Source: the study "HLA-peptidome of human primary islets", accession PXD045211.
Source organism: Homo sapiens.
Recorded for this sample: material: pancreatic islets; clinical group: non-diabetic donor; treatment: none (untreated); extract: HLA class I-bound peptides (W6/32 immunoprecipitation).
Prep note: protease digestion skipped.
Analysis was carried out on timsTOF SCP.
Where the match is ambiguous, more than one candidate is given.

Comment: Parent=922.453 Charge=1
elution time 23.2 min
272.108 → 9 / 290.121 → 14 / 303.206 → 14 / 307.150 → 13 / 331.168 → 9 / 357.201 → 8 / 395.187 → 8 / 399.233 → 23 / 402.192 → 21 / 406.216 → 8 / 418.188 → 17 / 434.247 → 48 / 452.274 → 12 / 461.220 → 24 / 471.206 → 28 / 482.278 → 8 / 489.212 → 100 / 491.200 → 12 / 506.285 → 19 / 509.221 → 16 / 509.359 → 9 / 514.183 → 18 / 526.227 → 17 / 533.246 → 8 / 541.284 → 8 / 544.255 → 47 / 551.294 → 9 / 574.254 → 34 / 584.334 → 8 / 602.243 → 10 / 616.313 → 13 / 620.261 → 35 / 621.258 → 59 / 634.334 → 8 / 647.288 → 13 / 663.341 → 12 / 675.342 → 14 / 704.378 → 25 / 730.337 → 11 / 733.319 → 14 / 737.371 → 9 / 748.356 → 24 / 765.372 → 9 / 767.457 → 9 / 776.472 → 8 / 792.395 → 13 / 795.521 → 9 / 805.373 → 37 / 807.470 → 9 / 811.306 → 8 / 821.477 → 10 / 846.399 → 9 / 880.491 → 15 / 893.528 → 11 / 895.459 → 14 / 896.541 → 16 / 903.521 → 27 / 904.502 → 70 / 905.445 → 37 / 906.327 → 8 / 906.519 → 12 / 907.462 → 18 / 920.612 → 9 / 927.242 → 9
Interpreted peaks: 303.21: y3+, 434.25: y4+, 704.38: y7+, 290.12: b3+, 418.19: b4+, 489.21: b5+, 620.26: b6+, 748.36: b7+, 805.37: b8+, 616.31: y6-NH3+, 471.21: b5-H2O+, 602.24: b6-H2O+, 730.34: b7-H2O+, 461.22: a5+, 905.45: parent-NH3+
Possible peptides: {"SMAQAMKGV": "99%"}
Molecular formula: C37H67N11O12S2
Monoisotopic mass: 921.4412 Da
Share of listed intensity explained: 37%
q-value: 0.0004
Neutral mass: 921.446 Da